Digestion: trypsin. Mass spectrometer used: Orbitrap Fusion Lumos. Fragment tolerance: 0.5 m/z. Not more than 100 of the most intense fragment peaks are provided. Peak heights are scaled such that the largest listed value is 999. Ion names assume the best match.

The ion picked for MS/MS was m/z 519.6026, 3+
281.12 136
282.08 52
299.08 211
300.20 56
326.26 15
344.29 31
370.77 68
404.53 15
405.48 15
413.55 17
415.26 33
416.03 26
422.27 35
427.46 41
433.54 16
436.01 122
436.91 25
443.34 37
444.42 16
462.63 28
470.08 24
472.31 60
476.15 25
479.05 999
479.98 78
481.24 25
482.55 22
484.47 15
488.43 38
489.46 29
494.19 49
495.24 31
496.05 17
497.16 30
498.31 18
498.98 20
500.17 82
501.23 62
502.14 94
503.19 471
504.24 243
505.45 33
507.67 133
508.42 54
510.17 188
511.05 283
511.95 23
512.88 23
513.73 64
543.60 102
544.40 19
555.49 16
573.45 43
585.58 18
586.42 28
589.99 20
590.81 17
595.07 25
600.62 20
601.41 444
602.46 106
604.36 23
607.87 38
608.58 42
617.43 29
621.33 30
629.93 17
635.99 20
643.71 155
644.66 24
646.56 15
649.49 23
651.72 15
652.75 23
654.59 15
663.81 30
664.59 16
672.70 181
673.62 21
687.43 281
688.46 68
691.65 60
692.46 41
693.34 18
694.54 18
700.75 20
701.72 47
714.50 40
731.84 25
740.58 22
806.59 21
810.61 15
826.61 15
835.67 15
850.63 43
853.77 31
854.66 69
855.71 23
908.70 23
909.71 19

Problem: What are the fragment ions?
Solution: b(7)^2 = 436.01; y(4) = 443.34; b(4) = 472.31; y(8)^2 = 479.05; y(9)^2 = 543.60; b(5) = 601.41; b(5) isotope = 602.46; b(11)^2 = 643.71; y(11)^2 = 672.70; y(6) = 687.43; y(6) isotope = 688.46; b(6) = 714.50

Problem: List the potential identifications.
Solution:
  GREEELRPFGNPR: 99%

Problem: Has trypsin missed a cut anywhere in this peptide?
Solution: 1 missed: after R2.

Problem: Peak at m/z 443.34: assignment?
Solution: Identity of m/z 443.34: y(4) - the last 4 residues (GNPR), charge 1+.

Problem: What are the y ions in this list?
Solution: y4, y6, y8, y9 and y11.

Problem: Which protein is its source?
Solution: glutamate synthase (ferredoxin) (SELMODRAFT_155359, D8SHF8), residues 232 to 244 (shared; other genes: 1).